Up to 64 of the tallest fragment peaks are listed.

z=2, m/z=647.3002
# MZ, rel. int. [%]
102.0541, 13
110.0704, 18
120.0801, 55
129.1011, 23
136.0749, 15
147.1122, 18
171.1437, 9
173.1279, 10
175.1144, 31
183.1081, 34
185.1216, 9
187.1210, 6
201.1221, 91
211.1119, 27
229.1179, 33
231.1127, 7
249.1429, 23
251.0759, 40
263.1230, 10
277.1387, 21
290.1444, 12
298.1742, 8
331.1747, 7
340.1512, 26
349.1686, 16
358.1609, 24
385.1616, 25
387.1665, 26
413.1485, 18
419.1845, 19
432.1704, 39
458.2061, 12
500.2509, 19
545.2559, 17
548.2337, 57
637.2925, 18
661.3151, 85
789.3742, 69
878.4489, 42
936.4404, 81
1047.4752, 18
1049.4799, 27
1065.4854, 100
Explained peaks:
290.1444: y2
419.1845: y3
548.2337: y4
661.3151: y5
789.3742: y6
936.4404: y7
1065.4854: y8
229.1179: b2
358.1609: b3
1047.4752: y8-H2O
340.1512: b3-H2O
102.0541: a1
201.1221: a2
120.0801: imm F
Peptide call: EVEFQLEEDR 0.99
Modified residues: none
Formula: C55H84N14O22
Mass error: -2.0 ppm
Cleavages seen: 7 of 9
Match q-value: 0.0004
Protein match: Myosin-3 (HPBE_LOCUS11362, A0A183FTG3)
Protein positions: 1908-1917
Protein's organism: Heligmosomoides polygyrus
Measured neutral mass: 1292.586 Da
Residues whose order the peaks leave open: E1-V2, D9-R10

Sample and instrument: The sample is from Heligmosomoides polygyrus bakeri. Conditions of this sample: material: excretory-secretory products; time: L4 stage (6 days post infection). Protease used: trypsin. Spectra were acquired on LTQ Orbitrap Elite.